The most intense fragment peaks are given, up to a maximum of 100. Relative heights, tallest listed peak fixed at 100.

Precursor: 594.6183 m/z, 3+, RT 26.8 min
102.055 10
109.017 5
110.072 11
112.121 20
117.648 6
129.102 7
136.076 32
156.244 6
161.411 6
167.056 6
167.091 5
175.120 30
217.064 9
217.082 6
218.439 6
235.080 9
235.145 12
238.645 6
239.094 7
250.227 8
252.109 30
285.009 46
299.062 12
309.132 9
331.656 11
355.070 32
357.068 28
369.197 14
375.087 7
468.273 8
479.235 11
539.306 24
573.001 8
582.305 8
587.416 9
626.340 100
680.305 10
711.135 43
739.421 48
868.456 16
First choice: NHGAVNSM[+15.9949]SEISAVGHR
Estimated confidence: almost certain
Mods: oxidation on M8
Elemental formula: C71H116N26O26S
Calculated mass: 1780.8275 Da
Bond coverage: 11 of 16
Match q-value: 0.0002
Precursor neutral mass: 1780.833 Da
Assigned peaks:
102.055 → immonium E
110.072 → immonium H
175.120 → y1
217.082 → int SE
235.080 → b2-NH3
252.109 → b2
309.132 → b3
331.656 → b7-H2O^2+
369.197 → y3
468.273 → y4
479.235 → b5
539.306 → y5
626.340 → y6
680.305 → b7
739.421 → y7
868.456 → y8

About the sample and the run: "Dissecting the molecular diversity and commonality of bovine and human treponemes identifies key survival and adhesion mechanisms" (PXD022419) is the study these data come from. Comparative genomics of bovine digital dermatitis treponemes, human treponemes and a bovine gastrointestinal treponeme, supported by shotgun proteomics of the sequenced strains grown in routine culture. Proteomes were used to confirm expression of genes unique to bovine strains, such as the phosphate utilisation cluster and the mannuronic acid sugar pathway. Recorded for this sample: organism: Treponema pedis; material: cell pellet. The proteins had been digested by trypsin. MS/MS acquired on Q Exactive.